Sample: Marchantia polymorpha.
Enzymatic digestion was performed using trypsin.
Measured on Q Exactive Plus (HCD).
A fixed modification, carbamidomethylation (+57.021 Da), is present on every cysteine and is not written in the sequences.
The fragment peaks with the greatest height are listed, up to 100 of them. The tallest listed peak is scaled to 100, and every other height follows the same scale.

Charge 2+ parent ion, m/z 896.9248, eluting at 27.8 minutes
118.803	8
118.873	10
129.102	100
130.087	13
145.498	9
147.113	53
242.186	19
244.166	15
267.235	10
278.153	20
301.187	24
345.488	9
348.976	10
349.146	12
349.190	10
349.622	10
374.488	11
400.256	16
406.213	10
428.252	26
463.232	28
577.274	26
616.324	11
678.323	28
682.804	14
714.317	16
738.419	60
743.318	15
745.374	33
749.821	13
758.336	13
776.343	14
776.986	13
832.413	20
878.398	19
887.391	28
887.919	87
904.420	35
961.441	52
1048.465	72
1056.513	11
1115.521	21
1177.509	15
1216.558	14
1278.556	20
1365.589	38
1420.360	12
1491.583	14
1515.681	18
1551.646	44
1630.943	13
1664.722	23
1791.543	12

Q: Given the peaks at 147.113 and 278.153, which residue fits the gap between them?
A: Taking the difference yields 131.040, in agreement with methionine (M), residue mass 131.040.

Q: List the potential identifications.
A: KLGESTESGPETNGGAMK
Est. probability: 0.99
Runners-up: none

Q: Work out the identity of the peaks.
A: y1 +K = 147.113; y2 +M = 278.153; y3 +A = 349.190; y4 +G = 406.213; y5 +G = 463.232; y6 +N = 577.274; y7 +T = 678.323; y9 +PE = 904.420; y10 +G = 961.441; y11 +S = 1048.465; y12 +E = 1177.509; y13 +T = 1278.556; y14 +S = 1365.589; y16 +GE = 1551.646; y16^2 = 776.343; y17 +L = 1664.722; b2 +KL = 242.186; b4 +GE = 428.252; b6 +ST = 616.324; b7 +E = 745.374; b8 +S = 832.413; b11 +GPE = 1115.521; b12 +T = 1216.558; b16 = 1515.681; b16^2 = 758.336; y1-H2O = 129.102; y1-NH3 = 130.087; y9-NH3 = 887.391; b15-NH3^2 = 714.317; a4 = 400.256; prec-H2O^2 = 887.919

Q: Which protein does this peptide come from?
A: Uncharacterized protein (AXG93_2018s1470, A0A176WCS6), residues 508 to 525 (not unique: other genes encoding it, 1).

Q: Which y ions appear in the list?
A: y1, y2, y3, y4, y5, y6, y7, y9, y10, y11, y12, y13, y14, y16 and y17.

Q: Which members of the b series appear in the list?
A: b2, b4, b6, b7, b8, b11, b12 and b16.